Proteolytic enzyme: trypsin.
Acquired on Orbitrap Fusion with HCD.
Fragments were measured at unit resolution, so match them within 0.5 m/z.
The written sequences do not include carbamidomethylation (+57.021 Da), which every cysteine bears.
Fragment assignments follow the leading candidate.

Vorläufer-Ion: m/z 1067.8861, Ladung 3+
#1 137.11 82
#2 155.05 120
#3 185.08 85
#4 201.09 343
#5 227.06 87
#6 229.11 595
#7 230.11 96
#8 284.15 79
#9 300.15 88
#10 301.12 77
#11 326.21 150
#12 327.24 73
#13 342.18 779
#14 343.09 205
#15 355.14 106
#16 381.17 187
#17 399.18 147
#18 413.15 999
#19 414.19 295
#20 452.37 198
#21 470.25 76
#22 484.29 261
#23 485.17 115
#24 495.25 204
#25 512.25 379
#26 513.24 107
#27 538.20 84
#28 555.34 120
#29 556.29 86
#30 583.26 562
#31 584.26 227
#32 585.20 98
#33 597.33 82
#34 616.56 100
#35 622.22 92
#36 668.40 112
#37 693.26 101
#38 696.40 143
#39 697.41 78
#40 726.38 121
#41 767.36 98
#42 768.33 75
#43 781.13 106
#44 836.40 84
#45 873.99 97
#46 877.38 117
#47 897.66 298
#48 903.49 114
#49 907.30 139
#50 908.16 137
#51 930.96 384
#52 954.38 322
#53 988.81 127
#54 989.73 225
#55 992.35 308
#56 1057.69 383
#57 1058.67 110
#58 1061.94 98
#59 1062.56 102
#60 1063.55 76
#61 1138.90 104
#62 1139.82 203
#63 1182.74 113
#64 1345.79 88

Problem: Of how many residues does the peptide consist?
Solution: 28 residues in total.

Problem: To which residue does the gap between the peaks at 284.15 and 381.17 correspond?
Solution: A difference of 97.02 is observed; it matches proline (P), residue mass 97.05.

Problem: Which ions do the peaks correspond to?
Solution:
y1 155.05
y2 284.15
y3 381.17
y4 495.25
y7 903.49
y7++ 452.37
y15++ 907.30
y17++ 1057.69
y18++ 1138.90
y19++ 1182.74
y22+++ 873.99
y25+++ 954.38
b2 229.11
b3 342.18
b4 413.15
b5 512.25
b6 583.26
b7 696.40
b8 767.36
y1-H2O 137.11
a2 201.09
a5 484.29
a6 555.34
a7 668.40
y23++ or y11 1345.79
precursor-H2O+++ 1061.94
b4 13C 414.19
b5 13C 513.24
b6 13C 584.26
b7 13C 697.41

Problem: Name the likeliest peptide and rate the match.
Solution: DLLAVAIAASYHYPEIEDLVDR[+10.0083]IENPEK[+8.0142] (prob. 0.99)

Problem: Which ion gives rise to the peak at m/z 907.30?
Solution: m/z 907.30 is y15++: the last 15 residues (PEIEDLVDRIENPEK), charge 2+.

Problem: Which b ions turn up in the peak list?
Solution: b2, b3, b4, b5, b6, b7 and b8.